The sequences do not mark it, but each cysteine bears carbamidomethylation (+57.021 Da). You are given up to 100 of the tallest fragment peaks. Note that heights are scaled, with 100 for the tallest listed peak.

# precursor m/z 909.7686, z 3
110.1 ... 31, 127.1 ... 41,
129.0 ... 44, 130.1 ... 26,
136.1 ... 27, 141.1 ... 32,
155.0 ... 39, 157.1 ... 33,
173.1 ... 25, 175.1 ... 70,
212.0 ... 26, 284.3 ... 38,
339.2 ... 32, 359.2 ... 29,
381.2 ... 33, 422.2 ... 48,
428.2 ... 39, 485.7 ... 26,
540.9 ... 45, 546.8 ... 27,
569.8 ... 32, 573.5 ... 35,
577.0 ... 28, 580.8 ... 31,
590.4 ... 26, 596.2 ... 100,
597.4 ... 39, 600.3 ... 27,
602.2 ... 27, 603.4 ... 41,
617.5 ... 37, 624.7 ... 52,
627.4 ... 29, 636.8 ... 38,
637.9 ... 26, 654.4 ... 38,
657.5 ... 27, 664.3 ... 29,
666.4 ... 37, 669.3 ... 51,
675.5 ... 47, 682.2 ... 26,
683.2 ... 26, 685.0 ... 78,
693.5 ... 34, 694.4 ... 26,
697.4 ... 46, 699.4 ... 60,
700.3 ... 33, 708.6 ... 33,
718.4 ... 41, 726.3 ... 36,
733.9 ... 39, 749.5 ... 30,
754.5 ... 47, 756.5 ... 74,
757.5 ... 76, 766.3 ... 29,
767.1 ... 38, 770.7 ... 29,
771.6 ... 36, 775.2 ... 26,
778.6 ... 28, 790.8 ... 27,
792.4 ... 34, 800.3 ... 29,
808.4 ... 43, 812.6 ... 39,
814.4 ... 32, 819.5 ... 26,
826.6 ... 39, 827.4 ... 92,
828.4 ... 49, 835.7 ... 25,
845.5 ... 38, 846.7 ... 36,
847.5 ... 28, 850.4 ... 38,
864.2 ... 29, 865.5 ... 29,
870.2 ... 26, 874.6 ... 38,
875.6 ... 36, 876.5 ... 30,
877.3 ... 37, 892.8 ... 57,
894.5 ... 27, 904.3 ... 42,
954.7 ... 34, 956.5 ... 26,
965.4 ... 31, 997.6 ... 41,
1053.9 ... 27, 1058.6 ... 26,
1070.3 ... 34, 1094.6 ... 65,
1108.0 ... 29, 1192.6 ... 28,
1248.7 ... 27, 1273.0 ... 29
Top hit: QGPSGSSGERGPPGPMGPPGLAGPPGESGR (prob. 90%)
Theoretical neutral mass: 2726.2831 Da; Precursor mass error: +0.3 ppm; Backbone bonds with an ion: 11 of 29; Source protein: Collagen alpha-1(I) chain (Col1a1, P11087)
Assignments:
175.1,y1
602.2,y6
699.4,y7
700.3,y7 isotope
756.5,y8
827.4,y9
828.4,y9 isotope
892.8,y20²⁺
894.5,b20²⁺
997.6,y11
1094.6,y12
1108.0,y24²⁺
1248.7,y14

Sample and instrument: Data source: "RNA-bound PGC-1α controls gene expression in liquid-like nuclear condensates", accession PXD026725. The sample was prepared from Mus musculus. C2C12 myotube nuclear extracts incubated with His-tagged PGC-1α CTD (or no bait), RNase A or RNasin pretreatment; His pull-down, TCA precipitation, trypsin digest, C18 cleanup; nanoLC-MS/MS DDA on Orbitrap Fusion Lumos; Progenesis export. Protease used: trypsin. The fragment scans are low resolution (about ±0.5 m/z).